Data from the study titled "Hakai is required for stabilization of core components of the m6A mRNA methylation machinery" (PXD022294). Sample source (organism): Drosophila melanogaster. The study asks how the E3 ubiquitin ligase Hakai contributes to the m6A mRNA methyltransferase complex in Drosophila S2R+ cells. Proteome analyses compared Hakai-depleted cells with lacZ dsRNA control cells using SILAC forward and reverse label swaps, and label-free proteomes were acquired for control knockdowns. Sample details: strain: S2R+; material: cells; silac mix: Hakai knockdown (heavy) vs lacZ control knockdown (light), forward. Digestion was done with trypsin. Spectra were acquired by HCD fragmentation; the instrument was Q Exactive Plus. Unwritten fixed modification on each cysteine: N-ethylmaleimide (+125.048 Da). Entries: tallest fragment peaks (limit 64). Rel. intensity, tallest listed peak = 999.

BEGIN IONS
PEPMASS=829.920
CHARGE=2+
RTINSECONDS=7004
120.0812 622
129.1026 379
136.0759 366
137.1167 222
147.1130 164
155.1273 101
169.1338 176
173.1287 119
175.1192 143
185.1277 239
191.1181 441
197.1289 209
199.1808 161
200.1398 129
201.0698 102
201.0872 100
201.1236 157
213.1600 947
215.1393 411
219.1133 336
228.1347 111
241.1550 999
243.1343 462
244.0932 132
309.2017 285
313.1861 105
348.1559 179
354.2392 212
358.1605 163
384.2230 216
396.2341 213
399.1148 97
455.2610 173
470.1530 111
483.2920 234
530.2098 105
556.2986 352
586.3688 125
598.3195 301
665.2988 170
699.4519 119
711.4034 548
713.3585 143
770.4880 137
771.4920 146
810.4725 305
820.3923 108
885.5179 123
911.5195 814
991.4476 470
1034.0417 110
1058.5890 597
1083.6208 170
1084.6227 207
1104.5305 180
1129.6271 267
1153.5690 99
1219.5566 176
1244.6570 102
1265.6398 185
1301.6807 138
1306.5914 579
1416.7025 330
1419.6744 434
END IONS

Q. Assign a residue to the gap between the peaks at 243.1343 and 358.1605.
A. Observed difference: 115.0262. Matching residue: aspartate (D). Residue mass: 115.0269.

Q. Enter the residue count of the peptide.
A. Peptide length = 15 residues.

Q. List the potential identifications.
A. IEDGDAFTVLDVAQR[Label:13C(6)15N(4)], 0.99

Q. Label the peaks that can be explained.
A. immonium F 120.0812, y1 185.1277, a2 215.1393, b2 243.1343, internal GDA 244.0932, y2 313.1861, b3 358.1605, y3 384.2230, y4 483.2920, b5 530.2098, y5 598.3195, y6 711.4034, y7 810.4725, y8 911.5195, y9 1058.5890, y10 1129.6271, y11 1244.6570, y12 1301.6807, y13 1416.7025